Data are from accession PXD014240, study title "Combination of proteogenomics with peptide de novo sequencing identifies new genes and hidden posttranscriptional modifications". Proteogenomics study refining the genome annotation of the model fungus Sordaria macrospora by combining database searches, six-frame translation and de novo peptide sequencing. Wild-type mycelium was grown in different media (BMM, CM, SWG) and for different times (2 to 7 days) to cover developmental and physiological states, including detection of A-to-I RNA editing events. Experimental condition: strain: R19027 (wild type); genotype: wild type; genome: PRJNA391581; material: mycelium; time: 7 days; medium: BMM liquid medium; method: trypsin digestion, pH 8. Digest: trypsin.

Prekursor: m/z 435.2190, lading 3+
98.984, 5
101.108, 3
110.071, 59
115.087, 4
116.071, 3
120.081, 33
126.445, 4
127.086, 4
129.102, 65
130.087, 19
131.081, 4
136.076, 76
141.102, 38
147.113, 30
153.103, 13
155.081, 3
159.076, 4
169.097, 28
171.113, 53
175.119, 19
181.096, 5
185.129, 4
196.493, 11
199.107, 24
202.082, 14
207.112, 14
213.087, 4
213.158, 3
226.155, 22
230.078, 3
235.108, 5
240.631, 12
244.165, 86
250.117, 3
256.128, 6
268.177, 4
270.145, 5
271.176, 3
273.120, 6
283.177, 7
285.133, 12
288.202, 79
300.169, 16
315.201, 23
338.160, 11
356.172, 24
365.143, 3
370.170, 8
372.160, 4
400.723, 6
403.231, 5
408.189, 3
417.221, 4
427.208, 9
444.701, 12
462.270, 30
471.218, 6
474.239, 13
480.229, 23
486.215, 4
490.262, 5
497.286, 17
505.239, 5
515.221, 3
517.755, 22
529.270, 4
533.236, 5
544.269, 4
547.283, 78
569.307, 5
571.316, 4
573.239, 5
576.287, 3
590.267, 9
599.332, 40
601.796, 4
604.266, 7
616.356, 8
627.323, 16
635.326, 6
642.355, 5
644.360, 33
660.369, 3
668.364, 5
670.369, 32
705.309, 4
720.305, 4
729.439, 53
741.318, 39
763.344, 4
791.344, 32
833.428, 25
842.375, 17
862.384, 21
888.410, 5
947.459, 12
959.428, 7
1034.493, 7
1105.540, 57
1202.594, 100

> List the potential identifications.
TPASNYAHFAPK 99%

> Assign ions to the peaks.
101.108 is imm K, 110.071 is imm H, 120.081 is imm F, 129.102 is y_1-H2O, 130.087 is y_1-NH3, 131.081 is int(AS-CO), 136.076 is imm Y, 141.102 is int(PA-CO), 147.113 is y_1, 159.076 is int(AS), 169.097 is int(PA), 171.113 is a_2, 181.096 is b_2-H2O, 199.107 is b_2, 202.082 is int(SN), 207.112 is int(YA-CO), 226.155 is y_2-H2O, 235.108 is int(YA), 244.165 is y_2, 256.128 is int(PAS), 270.145 is b_3, 273.120 is int(ASN), 285.133 is int(HF), 300.169 is y_5²⁺, 315.201 is y_3, 356.172 is int(AHF), 365.143 is int(SNY), 370.170 is int(PASN), 417.221 is y_7²⁺, 427.208 is int(AHFA), 462.270 is y_4, 471.218 is b_5, 474.239 is y_8²⁺, 486.215 is b_9-H2O²⁺, 517.755 is y_9²⁺, 533.236 is int(PASNY), 544.269 is y_10-H2O²⁺, 599.332 is y_5, 601.796 is y_11²⁺, 670.369 is y_6, 705.309 is b_7, 833.428 is y_7, 842.375 is b_8, 947.459 is y_8, 1034.493 is y_9, 1105.540 is y_10, 1202.594 is y_11
Likely also present: KRPDFIGSDIR, charge 3, m/z 435.24; its peaks: 175.119 is y_1, 288.202 is y_2, 403.231 is y_3, 490.262 is y_4, 497.286 is b_4, 547.283 is y_5, 660.369 is y_6